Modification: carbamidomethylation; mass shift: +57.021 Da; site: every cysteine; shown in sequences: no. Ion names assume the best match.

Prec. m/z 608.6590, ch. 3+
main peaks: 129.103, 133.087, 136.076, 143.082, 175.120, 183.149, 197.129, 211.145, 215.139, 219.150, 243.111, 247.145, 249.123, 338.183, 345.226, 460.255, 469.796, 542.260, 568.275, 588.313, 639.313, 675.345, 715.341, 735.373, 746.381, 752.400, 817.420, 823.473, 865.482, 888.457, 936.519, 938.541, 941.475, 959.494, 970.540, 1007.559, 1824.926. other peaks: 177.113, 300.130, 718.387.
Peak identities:
752.40 b7
746.38 y7
817.42 y8
675.35 y6
959.49 y10
888.46 y9
865.48 b8
936.52 b9
175.12 y1
542.26 b5
345.23 y3
735.37 b7-NH3
460.26 y4
941.48 y10-H2O
243.11 b2
211.15 PL internal
588.31 y5
1007.56 b10
639.31 b6
143.08 AA internal
183.15 PL-CO internal
300.13 b3
Rank 1: NQGLEPLIAAAASQDVAR, probability 99%
Theoretical neutral mass: 1822.9537 Da
Precursor error: +0.8 ppm
Intensity explained: 71%
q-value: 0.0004
Organism: Enterobacter cloacae
Order not fixed by the main ion series: N1-Q2, L4-E5, V16-A17

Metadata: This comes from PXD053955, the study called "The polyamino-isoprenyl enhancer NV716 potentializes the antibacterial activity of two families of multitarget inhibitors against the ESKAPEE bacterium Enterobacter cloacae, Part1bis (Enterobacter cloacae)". organism=Enterobacter cloacae. Conditions of this sample: strain: ATCC 23355; material: cell lysate; extract: streptavidin enrichment of click-labelled proteins. Proteolysis: trypsin. Acquisition instrument: Q Exactive Plus. The peak lists were processed by MaxQuant, which moves fragments of known charge to their 1+ m/z.